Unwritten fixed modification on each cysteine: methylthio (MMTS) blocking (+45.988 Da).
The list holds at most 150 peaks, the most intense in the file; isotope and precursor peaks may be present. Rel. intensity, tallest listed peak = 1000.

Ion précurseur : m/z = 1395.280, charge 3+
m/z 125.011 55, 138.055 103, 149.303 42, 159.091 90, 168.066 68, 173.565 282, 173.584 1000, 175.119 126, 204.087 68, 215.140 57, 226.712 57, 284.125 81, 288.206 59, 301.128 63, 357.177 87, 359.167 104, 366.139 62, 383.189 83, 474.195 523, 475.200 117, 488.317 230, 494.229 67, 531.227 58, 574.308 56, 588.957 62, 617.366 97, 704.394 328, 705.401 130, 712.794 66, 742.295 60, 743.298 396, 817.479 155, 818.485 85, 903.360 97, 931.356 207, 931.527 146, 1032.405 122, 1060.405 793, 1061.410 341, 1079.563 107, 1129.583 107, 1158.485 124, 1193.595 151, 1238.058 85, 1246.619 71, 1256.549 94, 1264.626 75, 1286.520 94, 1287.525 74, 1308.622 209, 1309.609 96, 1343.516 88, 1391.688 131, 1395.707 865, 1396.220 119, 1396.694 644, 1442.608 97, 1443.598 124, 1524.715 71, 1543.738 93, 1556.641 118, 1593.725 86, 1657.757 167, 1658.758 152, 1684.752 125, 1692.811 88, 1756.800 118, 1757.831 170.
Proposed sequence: SRDN(deam)GPDGMEPEGVIESNWNEIVDSFDDM(ox)NLSESLLR
ID confidence: 0.95
PTMs: deamidation on N4 and oxidation on M29 | Chemical formula: C174H267N47O69S2 | Theoretical neutral mass: 4182.8270 Da | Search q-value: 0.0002 | From protein: Eukaryotic initiation factor 4A-I (Eif4a1, P60843) | Taxon: Mus musculus | Residues whose order the peaks leave open: S1-D3, P6-D7, G8-M9, P11-E12, I15-I22, D24-F26, D28-M29, S34-L35
Assigned peaks: 159.091 imm(W), 175.119 y1, 284.125 PEG internal, 288.206 y2, 301.128 NW internal, 357.177 NEI internal, 359.167 b3, 474.195 b4, 475.200 b4 isotope, 488.317 y4, 531.227 b5, 617.366 y5, 704.394 y6, 705.401 y6 isotope, 712.794 b14-H2O++, 743.298 b7, 817.479 y7, 818.485 y7 isotope, 903.360 a9, 931.356 b9, 931.527 y8, 1032.405 a10, 1060.405 b10, 1061.410 b10 isotope, 1129.583 y10-CH4SO, 1193.595 y10, 1286.520 b12, 1287.525 b12 isotope, 1308.622 y11, 1343.516 b13, 1391.688 y12-CH4SO, 1442.608 b14, 1524.715 y13-H2O, 1657.757 y14, 1658.758 y14 isotope, 1692.811 y15-CH4SO, 1756.800 y15

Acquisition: In terms of species, the sample is from Mus musculus. Sample conditions: material: lacrimal gland; strain: BALB/c; health: healthy control; time: 38 weeks of age; extract: urea lysate, S-Trap tryptic digest. Protein digestion was performed with trypsin. Spectra from Orbitrap Fusion ETD, fragmentation method HCD.